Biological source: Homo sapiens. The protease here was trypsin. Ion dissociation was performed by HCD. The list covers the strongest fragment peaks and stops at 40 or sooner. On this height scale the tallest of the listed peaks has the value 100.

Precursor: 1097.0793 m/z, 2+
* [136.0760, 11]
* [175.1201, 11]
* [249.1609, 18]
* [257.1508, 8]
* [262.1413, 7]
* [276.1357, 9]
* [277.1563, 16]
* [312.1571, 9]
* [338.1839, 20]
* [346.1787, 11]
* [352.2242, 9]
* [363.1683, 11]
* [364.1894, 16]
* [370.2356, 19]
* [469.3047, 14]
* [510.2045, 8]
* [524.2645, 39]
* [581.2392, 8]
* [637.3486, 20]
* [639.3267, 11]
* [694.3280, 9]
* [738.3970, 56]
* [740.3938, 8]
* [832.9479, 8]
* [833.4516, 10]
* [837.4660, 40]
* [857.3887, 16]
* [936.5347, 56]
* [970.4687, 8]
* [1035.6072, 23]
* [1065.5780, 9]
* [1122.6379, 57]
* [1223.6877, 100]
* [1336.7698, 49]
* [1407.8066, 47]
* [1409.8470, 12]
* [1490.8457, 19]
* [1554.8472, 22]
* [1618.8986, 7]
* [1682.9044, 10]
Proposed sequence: IYSFQM(+15.99)ALTSVVVTLWYR
Assignment confidence: firm
PTMs: oxidation on M6
Calculated mass: 2192.1340 Da
Share of listed intensity explained: 85%
Protein: Cyclin-dependent kinase 6 (CDK6, Q00534)
Location: 169-186
Organism: Homo sapiens
Matched peaks: 175.1201 (y1) | 338.1839 (y2) | 524.2645 (y3) | 637.3486 (y4) | 738.3970 (y5) | 837.4660 (y6) | 936.5347 (y7) | 1035.6072 (y8) | 1122.6379 (y9) | 1223.6877 (y10) | 1336.7698 (y11) | 1407.8066 (y12) | 1554.8472 (y13) | 1682.9044 (y14) | 277.1563 (b2) | 364.1894 (b3) | 857.3887 (b7) | 970.4687 (b8) | 1490.8457 (y13-CH4SO) | 1618.8986 (y14-CH4SO) | 832.9479 (y14-H2O²⁺) | 346.1787 (b3-H2O) | 249.1609 (a2) | 276.1357 (FQ internal) | 363.1683 (SFQ internal) | 510.2045 (SFQM(+15.99) internal) | 136.0760 (immonium Y) | 833.4516 (y14-H2O²⁺ 13C)